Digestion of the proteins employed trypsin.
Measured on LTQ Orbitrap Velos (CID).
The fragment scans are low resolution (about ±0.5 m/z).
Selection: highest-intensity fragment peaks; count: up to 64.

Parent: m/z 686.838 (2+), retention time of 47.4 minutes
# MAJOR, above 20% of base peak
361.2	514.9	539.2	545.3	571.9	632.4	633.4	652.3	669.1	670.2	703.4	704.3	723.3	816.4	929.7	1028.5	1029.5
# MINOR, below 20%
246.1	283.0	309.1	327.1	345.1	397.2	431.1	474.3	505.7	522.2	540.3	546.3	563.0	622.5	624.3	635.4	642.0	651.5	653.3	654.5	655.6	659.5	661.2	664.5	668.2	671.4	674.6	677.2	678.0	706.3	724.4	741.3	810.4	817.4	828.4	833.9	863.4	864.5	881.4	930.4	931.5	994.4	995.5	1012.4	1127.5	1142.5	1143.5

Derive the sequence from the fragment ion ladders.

Precursor m/z 686.838, charge 2+, neutral mass 1371.661 Da.

Reading the y ions from the C-terminus, with water plus a proton (19.018) as the start:
y2 246.1: +227.1 = a gap, perhaps A + R, or K/Q + V, or L/I + N
y3 361.2: +115.1 = D
y4 474.3: +113.1 = L/I
y5 545.3: +71.0 = A
y6 632.4: +87.1 = S
y7 703.4: +71.0 = A
y8 816.4: +113.0 = L/I
y9 931.5: +115.1 = D
y10 1028.5: +97.0 = P
y11 1142.5: +114.0 = N
Step from the last y ion to MH+: 230.2 = a gap, perhaps D + D, or E + T, or M + V

b ions in order from the N-terminus, measured from a proton (1.007):
b? 345.1: +344.1 = a stretch that the mass alone does not identify
b? 741.3: +396.2 = a stretch that the mass alone does not identify
b? 828.4: +87.1 = S
b? 1012.4: +184.0 = a gap, perhaps A + L/I, or P + S
b? 1127.5: +115.1 = D
Last b ion to MH+ minus water: 227.2 = a gap, perhaps A + R, or K/Q + V, or L/I + N

Sequence with mass gaps: [230.2 Da]NPDLASALD[227.1 Da]. Mass does not tell L from I, so L stands for either.

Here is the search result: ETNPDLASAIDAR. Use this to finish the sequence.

The gap of 230.2 is ET, calculated 230.090.
The gap of 227.1 is AR, calculated 227.138.
Whole peptide: calculated 1371.663 Da, measured 1371.661.

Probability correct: 0.99
Identified fragments: y7 at 703.4, y6 at 632.4, y10 at 1028.5, b5-H2O at 539.2, y10(2+) at 514.9, y11(2+) at 571.9, b6-H2O at 652.3, b7-H2O at 723.3, y5 at 545.3, y10 13C at 1029.5, y7 13C at 704.3, y8 at 816.4, y3 at 361.2, y6 13C at 633.4, y2 at 246.1, b6-H2O 13C at 653.3, y4 at 474.3, b7 at 741.3, b3-H2O at 327.1, y11-H2O(2+) at 563.0, y9 at 931.5, b10-H2O at 994.4, y11 at 1142.5, prec-H2O(2+) at 678.0, y8 13C at 817.4, b8-H2O at 810.4, b10 at 1012.4, y5 13C at 546.3, b3 at 345.1, y12(2+) at 622.5, b9-H2O at 881.4, b11 at 1127.5, y11 13C at 1143.5, b8 at 828.4